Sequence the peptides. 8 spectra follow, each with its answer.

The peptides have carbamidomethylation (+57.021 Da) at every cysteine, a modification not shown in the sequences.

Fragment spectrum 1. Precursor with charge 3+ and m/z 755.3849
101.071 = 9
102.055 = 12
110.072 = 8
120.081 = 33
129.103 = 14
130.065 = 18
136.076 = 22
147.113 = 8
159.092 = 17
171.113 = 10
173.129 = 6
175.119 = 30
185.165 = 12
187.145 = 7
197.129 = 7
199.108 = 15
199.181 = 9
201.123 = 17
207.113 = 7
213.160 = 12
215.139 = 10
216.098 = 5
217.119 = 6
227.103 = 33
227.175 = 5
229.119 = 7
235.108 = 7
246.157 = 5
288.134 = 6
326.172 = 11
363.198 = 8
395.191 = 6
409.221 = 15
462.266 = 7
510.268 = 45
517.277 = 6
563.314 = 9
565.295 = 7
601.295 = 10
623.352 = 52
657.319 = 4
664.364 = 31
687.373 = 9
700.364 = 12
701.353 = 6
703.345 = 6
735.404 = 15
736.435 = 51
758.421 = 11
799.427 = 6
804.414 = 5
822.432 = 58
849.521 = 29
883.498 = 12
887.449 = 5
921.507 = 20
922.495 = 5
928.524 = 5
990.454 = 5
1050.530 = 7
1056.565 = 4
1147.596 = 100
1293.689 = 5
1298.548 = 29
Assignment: (pyro)-QESTSNDNKIESVLLLTYAR (high)
Precursor mass error: -0.1 ppm
Fragment assignments:
  623.352 y5+
  736.435 y6+
  510.268 y4+
  175.119 y1+
  849.521 y7+
  1298.548 b12-H2O+
  136.076 immonium Y
  409.221 y3+
  102.055 immonium E
  101.071 immonium Q
  246.157 y2+

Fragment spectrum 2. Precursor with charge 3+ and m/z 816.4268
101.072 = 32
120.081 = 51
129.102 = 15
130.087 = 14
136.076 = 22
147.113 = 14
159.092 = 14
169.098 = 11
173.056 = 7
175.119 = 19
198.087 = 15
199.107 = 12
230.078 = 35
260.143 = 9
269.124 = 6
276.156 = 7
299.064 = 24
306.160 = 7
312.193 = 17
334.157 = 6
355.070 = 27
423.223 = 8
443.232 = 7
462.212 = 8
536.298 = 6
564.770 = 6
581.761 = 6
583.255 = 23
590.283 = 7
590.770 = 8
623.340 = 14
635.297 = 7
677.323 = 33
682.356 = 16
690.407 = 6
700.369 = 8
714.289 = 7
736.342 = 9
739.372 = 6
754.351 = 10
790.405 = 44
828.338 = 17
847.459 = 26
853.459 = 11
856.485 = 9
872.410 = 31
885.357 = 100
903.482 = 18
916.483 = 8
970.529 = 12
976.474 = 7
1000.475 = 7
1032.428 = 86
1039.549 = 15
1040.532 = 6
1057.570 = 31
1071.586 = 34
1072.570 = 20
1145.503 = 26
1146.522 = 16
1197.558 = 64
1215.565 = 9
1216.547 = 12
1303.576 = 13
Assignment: GSPWSPAAPPVITDPAILSAEAGSR (high)
Precursor mass error: +3.8 ppm
Fragment assignments:
  790.405 y8+
  1071.586 y11+
  677.323 y7+
  847.459 y17++
  175.119 y1+
  903.482 y9+
  159.092 immonium W
  754.351 b8+
  736.342 b8-H2O+
  590.283 y6+
  536.298 y11++

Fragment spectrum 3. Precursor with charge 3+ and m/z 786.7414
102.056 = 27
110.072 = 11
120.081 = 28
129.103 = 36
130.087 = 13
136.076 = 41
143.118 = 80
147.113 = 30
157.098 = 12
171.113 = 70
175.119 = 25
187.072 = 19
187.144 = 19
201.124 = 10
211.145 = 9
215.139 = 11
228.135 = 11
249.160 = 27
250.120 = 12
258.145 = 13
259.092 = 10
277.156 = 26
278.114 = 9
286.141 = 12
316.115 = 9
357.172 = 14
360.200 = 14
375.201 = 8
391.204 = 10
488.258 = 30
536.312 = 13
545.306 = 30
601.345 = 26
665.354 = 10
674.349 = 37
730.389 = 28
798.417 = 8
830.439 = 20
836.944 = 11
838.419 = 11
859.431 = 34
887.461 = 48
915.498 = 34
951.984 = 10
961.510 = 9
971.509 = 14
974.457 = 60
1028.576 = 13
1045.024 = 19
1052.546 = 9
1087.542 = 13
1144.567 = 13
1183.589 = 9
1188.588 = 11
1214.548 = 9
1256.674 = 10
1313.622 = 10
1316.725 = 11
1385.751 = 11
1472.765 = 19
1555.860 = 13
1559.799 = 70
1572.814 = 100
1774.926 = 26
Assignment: AVVGEETLSSEDLLHLEFLEK (very high)
Precursor mass error: +0.9 ppm
Fragment assignments:
  143.118 a2+
  1559.799 y13+
  171.113 b2+
  887.461 y15++
  129.103 y1-H2O+
  915.498 y7+
  147.113 y1+
  120.081 immonium F
  102.056 immonium E
  1472.765 y12+
  1045.024 y18++
  536.312 y4+
  258.145 y2-H2O+
  130.087 y1-NH3+
  1028.576 y8+
  286.141 internal VGE
  1385.751 y11+
  110.072 immonium H
  838.419 b16-H2O++
  836.944 y14++
  1256.674 y10+
  951.984 y16++
  665.354 y5+
  316.115 internal GEE

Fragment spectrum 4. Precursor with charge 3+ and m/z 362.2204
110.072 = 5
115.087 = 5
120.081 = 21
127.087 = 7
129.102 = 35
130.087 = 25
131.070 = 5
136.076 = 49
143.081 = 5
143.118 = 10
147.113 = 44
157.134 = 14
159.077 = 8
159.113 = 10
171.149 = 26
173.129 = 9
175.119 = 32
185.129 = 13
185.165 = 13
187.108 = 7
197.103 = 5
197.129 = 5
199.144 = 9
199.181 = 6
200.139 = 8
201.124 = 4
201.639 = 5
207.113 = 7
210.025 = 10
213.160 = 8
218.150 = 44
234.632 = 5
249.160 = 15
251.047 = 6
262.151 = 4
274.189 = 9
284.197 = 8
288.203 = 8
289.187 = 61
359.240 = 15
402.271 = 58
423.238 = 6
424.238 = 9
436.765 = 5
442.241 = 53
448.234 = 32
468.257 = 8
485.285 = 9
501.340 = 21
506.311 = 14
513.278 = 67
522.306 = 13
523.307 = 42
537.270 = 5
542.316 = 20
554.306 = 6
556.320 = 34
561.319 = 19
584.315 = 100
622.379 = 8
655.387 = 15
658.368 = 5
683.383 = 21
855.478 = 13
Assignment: GRLDAAVIAAK (very high)
Precursor mass error: -0.6 ppm
Fragment assignments:
  584.315 b6+
  513.278 b5+
  289.187 y3+
  402.271 y4+
  442.241 b4+
  218.150 y2+
  147.113 y1+
  129.102 y1-H2O+
  556.320 a6+
  130.087 y1-NH3+
  683.383 b7+
  501.340 y5+
  655.387 a7+
  157.134 internal IA-CO
  185.165 internal VI-CO
  185.129 internal IA
  485.285 a5+
  284.197 internal AVI
  213.160 internal VI
  200.139 y2-H2O+
  143.081 internal AA
  115.087 internal AA-CO
  201.639 y4++
  197.103 b2-NH3+
  201.124 y2-NH3+

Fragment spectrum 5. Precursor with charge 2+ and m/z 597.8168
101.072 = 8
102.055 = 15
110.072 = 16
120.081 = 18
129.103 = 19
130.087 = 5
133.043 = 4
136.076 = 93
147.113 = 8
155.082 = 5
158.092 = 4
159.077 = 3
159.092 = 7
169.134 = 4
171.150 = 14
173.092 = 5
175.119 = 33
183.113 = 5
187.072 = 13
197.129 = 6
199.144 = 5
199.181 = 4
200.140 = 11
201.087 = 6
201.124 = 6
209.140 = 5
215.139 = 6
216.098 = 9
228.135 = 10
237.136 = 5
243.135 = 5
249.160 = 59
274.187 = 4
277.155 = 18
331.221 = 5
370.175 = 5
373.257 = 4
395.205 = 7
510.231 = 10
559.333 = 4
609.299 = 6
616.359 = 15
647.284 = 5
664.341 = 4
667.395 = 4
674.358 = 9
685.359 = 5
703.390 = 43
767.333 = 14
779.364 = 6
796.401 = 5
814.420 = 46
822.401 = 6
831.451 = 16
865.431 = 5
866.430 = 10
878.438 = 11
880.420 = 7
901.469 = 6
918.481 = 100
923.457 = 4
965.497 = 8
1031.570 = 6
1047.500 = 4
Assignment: YLSQSGWVVR (very high)
Precursor mass error: -0.2 ppm
Fragment assignments:
  918.481 y8+
  136.076 immonium Y
  249.160 a2+
  814.420 y7-NH3+
  703.390 y6+
  175.119 y1+
  277.155 b2+
  831.451 y7+
  616.359 y5+
  171.150 internal VV-CO
  216.098 internal SQ
  101.072 immonium Q
  159.092 immonium W
  201.124 internal LS
  1031.570 y9+
  183.113 internal LS-H2O
  199.144 internal VV
  373.257 y3+
  274.187 y2+
  158.092 y1-NH3+
  559.333 y4+

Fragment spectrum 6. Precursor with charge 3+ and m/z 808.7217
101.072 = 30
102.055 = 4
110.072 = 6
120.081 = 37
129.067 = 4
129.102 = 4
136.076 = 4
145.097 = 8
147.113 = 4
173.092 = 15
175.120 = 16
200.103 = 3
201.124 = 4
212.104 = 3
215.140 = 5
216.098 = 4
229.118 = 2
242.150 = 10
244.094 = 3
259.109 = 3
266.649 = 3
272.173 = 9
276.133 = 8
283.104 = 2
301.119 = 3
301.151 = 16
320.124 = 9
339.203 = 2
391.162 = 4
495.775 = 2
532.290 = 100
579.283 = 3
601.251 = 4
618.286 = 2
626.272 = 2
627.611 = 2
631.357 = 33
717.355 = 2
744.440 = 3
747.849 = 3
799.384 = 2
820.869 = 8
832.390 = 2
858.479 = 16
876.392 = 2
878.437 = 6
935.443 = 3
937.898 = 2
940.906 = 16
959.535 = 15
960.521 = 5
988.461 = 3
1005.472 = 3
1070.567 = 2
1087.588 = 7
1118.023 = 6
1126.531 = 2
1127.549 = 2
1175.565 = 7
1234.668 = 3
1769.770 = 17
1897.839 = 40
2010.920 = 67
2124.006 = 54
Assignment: TAQLLQEFLEMDETEWERR (very high)
Precursor mass error: +0.2 ppm
Fragment assignments:
  2010.920 y15+
  2124.006 y16+
  1897.839 y14+
  120.081 immonium F
  101.072 immonium Q
  1769.770 y13+
  301.151 b3+
  940.906 y14-NH3++
  175.120 y1+
  173.092 b2+
  242.150 internal QL
  145.097 a2+
  820.869 y12++
  1118.023 y17-NH3++
  102.055 immonium E
  1005.472 y7+
  988.461 y7-NH3+
  200.103 internal AQ
  626.272 y9++
  1126.531 y17++
  876.392 y13-H2O++

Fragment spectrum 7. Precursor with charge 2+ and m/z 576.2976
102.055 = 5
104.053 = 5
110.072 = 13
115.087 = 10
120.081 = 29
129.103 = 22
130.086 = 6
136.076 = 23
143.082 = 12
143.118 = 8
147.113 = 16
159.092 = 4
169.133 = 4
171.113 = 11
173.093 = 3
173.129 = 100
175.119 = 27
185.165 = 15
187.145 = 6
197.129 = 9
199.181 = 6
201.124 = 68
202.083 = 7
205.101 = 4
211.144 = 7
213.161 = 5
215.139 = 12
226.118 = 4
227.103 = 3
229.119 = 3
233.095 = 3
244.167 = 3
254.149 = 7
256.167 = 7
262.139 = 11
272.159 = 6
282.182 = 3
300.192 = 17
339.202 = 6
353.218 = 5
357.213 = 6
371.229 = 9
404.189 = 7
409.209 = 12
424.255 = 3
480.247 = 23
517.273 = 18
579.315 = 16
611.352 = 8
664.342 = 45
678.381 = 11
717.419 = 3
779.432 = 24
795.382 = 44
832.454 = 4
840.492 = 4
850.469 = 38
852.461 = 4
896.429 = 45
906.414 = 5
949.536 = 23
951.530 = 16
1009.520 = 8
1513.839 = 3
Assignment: AALTMFLNDR (very high)
Precursor mass error: +0.1 ppm
Fragment assignments:
  896.429 y7+
  664.342 y5+
  795.382 y6+
  120.081 immonium F
  175.119 y1+
  517.273 y4+
  143.082 b2+
  115.087 a2+
  1009.520 y8+
  404.189 y3+
  256.167 b3+
  357.213 b4+
  339.202 b4-H2O+
  104.053 immonium M

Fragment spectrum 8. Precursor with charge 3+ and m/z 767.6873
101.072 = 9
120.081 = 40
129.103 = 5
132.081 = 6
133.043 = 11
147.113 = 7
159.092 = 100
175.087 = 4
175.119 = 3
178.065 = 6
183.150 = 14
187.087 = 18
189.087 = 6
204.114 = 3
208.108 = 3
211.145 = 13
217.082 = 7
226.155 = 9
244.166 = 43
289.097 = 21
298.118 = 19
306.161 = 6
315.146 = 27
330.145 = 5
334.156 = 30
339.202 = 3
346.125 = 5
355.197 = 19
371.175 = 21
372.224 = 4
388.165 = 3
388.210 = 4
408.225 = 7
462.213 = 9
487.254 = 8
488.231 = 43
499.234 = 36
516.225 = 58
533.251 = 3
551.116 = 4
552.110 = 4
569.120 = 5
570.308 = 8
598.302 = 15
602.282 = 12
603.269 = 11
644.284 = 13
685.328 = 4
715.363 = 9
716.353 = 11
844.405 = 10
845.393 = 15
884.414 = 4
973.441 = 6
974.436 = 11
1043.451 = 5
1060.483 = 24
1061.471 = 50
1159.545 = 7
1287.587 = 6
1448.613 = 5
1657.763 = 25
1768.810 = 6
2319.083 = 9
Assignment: (pyro)-QAFWQPLCQVSEELDDQPK (very high)
Precursor mass error: -0.8 ppm
Fragment assignments:
  159.092 immonium W
  516.225 b4+
  244.166 y2+
  488.231 a4+
  120.081 immonium F
  499.234 internal QPLC
  334.156 internal FW
  315.146 internal WQ
  1657.763 y14+
  1060.483 y9+
  289.097 internal CQ
  371.175 internal PLC
  355.197 y3-NH3+
  598.302 internal PLCQV
  183.150 internal PL-CO
  644.284 b5+
  211.145 internal PL
  602.282 y5+
  133.043 immonium C(cam)
  844.405 y7+
  715.363 y6+
  226.155 y2-H2O+
  462.213 internal FWQ
  101.072 immonium Q
  487.254 y4+
  217.082 internal SE
  1159.545 y10+
  147.113 y1+
  306.161 internal FW-CO
  973.441 y8+
  1768.810 y15-NH3+
  189.087 internal SE-CO
  1043.451 y9-NH3+
  346.125 internal SEE
  330.145 b3+
  129.103 y1-H2O+
  884.414 y15-H2O++
  372.224 y3+
  339.202 internal QPL
  388.165 internal CQV
  533.251 internal AFWQ

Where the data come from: Organism of origin: Trypanosoma brucei. The peptides result from digestion with trypsin. Measurements were performed with Q Exactive as the instrument. Fragments with a clear isotope pattern were recalculated as singly charged ions.